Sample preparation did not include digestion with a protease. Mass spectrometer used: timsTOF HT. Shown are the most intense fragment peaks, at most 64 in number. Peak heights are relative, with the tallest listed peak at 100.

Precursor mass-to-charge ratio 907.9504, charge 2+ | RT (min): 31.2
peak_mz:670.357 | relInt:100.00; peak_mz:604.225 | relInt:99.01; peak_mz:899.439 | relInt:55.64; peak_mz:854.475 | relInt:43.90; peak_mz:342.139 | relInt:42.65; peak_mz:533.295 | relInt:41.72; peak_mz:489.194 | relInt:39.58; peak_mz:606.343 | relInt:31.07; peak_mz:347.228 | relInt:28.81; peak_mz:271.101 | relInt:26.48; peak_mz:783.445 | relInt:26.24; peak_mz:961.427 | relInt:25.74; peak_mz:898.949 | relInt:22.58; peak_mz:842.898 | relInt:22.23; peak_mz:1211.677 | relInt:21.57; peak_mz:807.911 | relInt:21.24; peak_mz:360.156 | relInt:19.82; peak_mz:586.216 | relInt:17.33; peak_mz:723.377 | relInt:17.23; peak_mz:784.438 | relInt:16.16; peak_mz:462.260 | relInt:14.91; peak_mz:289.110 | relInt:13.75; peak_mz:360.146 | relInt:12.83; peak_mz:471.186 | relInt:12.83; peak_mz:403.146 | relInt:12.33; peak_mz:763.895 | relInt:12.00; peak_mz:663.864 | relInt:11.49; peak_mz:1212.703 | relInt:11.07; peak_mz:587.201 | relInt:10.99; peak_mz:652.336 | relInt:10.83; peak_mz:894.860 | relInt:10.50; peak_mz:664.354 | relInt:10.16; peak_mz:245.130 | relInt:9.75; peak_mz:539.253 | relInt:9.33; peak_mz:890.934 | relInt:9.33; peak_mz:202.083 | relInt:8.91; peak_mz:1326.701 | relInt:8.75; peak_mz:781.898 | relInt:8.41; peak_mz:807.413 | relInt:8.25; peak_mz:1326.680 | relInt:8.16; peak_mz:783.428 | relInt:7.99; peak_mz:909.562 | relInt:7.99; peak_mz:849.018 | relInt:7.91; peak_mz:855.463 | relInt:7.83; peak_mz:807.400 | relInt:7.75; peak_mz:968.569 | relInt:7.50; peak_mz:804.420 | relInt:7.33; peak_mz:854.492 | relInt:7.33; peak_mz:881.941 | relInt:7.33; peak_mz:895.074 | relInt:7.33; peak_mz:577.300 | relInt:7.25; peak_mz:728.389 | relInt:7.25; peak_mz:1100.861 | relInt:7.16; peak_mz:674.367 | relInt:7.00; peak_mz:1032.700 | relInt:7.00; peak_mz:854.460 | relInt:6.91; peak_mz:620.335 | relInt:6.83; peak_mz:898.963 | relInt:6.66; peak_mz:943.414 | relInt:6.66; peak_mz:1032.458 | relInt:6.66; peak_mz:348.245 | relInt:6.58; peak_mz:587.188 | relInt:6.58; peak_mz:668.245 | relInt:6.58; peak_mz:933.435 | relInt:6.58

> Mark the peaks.
347.228 -> y3; 462.260 -> y4; 533.295 -> y5; 670.357 -> y6; 783.428 -> y7; 854.475 -> y8; 1211.677 -> y11; 606.343 -> y11^2; 1326.701 -> y12; 663.864 -> y12^2; 728.389 -> y13^2; 763.895 -> y14^2; 807.413 -> y15^2; 202.083 -> b2; 289.110 -> b3; 360.156 -> b4; 489.194 -> b5; 604.225 -> b6; 961.427 -> b9; 1032.458 -> b10; 652.336 -> y6-18; 271.101 -> b3-18; 342.139 -> b4-18; 471.186 -> b5-18; 586.216 -> b6-18; 587.188 -> b6-17; 943.414 -> b9-18; 933.435 -> a9; 898.949 -> precursor-18^2; 899.439 -> precursor-17^2; 245.130 -> internal PF; 403.146 -> internal SAED

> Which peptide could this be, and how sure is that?
SNSAEDPFIAIHADSKL - confident, 99%

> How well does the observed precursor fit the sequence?
From the calculated m/z, 907.9496, an error of +0.9 ppm follows.

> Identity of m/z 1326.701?
Identity of m/z 1326.701: y12 - the last 12 residues (DPFIAIHADSKL), charge 1+.

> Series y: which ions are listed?
y3, y4, y5, y6, y7, y8, y11, y12, y13, y14 and y15.

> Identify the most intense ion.
At m/z 670.357: y6, corresponding to the last 6 residues (HADSKL), charge 1+.